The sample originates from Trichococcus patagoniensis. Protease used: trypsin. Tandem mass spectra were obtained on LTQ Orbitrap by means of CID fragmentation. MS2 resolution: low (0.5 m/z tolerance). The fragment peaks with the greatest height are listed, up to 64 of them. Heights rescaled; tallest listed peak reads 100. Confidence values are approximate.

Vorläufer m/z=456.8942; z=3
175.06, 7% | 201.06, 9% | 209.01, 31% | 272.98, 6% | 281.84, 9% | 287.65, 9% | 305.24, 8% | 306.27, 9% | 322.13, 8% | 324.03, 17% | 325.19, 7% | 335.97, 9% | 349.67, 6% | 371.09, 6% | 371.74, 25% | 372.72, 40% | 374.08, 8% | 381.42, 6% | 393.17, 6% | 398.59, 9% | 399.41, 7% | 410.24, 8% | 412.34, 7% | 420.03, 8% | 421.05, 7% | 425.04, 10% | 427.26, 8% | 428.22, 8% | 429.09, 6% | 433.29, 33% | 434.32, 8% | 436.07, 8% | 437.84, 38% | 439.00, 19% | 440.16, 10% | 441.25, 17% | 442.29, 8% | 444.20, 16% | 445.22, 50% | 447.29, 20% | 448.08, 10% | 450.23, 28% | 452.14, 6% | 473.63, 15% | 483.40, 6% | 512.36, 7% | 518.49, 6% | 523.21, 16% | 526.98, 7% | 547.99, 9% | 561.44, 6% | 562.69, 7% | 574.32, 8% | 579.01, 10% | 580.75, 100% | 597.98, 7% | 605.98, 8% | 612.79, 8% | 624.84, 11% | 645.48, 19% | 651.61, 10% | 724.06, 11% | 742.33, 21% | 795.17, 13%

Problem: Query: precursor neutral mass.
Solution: It comes to 1367.661 Da, via (m/z − 1.00728) × 3.

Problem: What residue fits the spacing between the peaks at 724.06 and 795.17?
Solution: Measured gap 71.11 versus residue mass 71.04: a match to alanine (A).

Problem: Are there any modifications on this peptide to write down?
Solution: No, nothing to report.

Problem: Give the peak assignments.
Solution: 175.06: y1 +R; 574.32: y4 +HYV; 372.72: y6++ +VA; 473.63: y8++ +SD; 523.21: y9++ +V; 580.75: y10++ +D; 433.29: y11+++ +H; 209.01: b2 +AH; 324.03: b3 +D; 724.06: b7; 795.17: b8 +A; 547.99: b10++ +HY; 420.03: y3-NH3

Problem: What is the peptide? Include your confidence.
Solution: AHDVSDVAHYVR - 0.99

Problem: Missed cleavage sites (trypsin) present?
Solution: It has none.

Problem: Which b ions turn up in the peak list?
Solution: b2, b3, b7, b8 and b10.

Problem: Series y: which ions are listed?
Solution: y1, y4, y6, y8, y9, y10 and y11.